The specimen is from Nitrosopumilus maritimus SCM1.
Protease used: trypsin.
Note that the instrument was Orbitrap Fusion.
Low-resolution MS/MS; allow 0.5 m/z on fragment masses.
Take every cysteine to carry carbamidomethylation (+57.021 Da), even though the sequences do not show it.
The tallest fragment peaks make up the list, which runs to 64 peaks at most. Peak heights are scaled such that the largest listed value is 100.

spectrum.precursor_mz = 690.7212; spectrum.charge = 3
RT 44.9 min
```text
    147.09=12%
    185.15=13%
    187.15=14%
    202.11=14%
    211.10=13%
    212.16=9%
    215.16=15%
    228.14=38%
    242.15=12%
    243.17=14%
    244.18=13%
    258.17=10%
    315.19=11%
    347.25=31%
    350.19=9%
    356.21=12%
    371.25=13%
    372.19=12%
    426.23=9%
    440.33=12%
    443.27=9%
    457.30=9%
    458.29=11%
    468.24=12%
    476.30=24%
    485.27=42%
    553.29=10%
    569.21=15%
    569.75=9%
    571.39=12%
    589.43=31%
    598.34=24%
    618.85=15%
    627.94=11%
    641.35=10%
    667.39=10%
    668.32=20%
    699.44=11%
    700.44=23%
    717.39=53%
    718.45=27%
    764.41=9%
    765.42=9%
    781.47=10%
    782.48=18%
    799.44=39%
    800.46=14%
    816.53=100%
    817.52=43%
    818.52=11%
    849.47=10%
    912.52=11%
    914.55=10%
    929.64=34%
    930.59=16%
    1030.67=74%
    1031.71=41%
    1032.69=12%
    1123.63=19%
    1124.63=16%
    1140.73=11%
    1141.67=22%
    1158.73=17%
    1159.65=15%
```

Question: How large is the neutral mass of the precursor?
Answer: 2069.142 Da, i.e. (m/z − 1.00728) × 3.

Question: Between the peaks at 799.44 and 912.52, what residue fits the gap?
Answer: The gap comes to 113.08. The residue that fits is leucine or isoleucine (L/I), residue mass 113.08.

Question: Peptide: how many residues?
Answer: Number of residues: 18.

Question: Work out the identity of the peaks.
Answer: 147.09 (y1) | 347.25 (y3) | 476.30 (y4) | 589.43 (y5) | 717.39 (y6) | 816.53 (y7) | 929.64 (y8) | 1030.67 (y9) | 1158.73 (y10) | 228.14 (b2) | 356.21 (b3) | 485.27 (b4) | 598.34 (b5) | 799.44 (b7) | 912.52 (b8) | 1141.67 (b10) | 458.29 (y4-H2O) | 699.44 (y6-H2O) | 700.44 (y6-NH3) | 1140.73 (y10-H2O) | 211.10 (b2-NH3) | 468.24 (b4-NH3) | 667.39 (b6-H2O) | 781.47 (b7-H2O) | 1123.63 (b10-H2O) | 618.85 (b11-H2O^2+) | 243.17 (y2-NH3 or b4^2+) | 668.32 (b6-NH3 or b12-H2O^2+) | 718.45 (y6 13C) | 800.46 (b7 13C) | 817.52 (y7 13C) | 930.59 (y8 13C) | 1031.71 (y9 13C) | 1124.63 (b10-H2O 13C) | 1159.65 (y10 13C)

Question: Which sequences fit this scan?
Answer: LNQEISNLQTLVQIESLK
Probability: 0.99

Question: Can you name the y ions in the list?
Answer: y1, y3, y4, y5, y6, y7, y8, y9 and y10.

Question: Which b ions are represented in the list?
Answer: b2, b3, b4, b5, b7, b8 and b10.

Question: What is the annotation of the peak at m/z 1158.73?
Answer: That peak, m/z 1158.73, is y10: the last 10 residues (QTLVQIESLK), charge 1+.